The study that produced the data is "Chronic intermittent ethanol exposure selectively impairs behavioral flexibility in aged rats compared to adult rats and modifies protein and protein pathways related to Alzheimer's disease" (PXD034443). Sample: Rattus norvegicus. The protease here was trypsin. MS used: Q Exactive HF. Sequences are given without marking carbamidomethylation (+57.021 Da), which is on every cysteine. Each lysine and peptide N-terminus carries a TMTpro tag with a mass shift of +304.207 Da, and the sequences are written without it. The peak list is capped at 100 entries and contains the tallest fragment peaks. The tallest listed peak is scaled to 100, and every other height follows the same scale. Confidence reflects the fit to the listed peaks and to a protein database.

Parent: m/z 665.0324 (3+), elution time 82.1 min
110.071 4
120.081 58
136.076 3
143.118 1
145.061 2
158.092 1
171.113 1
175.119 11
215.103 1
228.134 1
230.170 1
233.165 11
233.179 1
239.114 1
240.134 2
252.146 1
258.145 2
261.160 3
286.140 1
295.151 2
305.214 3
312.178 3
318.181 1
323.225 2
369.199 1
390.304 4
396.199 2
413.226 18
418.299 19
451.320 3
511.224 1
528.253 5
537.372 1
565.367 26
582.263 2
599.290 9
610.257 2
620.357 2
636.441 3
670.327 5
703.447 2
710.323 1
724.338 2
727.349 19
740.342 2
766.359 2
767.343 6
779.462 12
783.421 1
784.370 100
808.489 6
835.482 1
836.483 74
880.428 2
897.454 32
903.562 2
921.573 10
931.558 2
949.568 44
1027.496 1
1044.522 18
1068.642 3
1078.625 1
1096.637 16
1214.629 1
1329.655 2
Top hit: IFVN[Deamidated]GIFIGGAADTHR
Probability correct: 99%
Modified residues: deamidation on N4 | Molecular formula: C85[13C]7H142N22[15N]2O25 | Theoretical neutral mass: 1992.0754 Da | Share of listed intensity explained: 95% | Backbone bonds with an ion: 15 of 15 | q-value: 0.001 | Source protein: Glutaredoxin-2, mitochondrial (Glrx2, Q6AXW1) | Position in protein: 117-132 | Organism: Rattus norvegicus | Observed mass: 1992.075 Da
Marked peaks:
| m/z | ion |
|---|---|
| 175.119 | y1 |
| 312.178 | y2 |
| 413.226 | y3 |
| 528.253 | y4 |
| 599.290 | y5 |
| 670.327 | y6 |
| 727.349 | y7 |
| 784.370 | y8 |
| 897.454 | y9 |
| 1044.522 | y10 |
| 1214.629 | y12 |
| 1329.655 | y13 |
| 418.299 | b1 |
| 565.367 | b2 |
| 779.462 | b4 |
| 836.483 | b5 |
| 949.568 | b6 |
| 1096.637 | b7 |
| 158.092 | y1-NH3 |
| 295.151 | y2-NH3 |
| 396.199 | y3-NH3 |
| 511.224 | y4-NH3 |
| 582.263 | y5-NH3 |
| 710.323 | y7-NH3 |
| 766.359 | y8-H2O |
| 767.343 | y8-NH3 |
| 880.428 | y9-NH3 |
| 1027.496 | y10-NH3 |
| 931.558 | b6-H2O |
| 1078.625 | b7-H2O |
| 390.304 | a1 |
| 537.372 | a2 |
| 636.441 | a3 |
| 808.489 | a5 |
| 921.573 | a6 |
| 1068.642 | a7 |
| 143.118 | internal GI-CO |
| 171.113 | internal GI |
| 215.103 | internal VN[Deamidated] |
| 228.134 | internal IGG |
| 233.165 | internal IF-CO |
| 239.114 | internal TH |
| 261.160 | internal IF |
| 286.140 | internal N[Deamidated]GI |
| 318.181 | internal GIF |
| 110.071 | imm. H |
| 120.081 | imm. F |
| 305.214 | intact tag |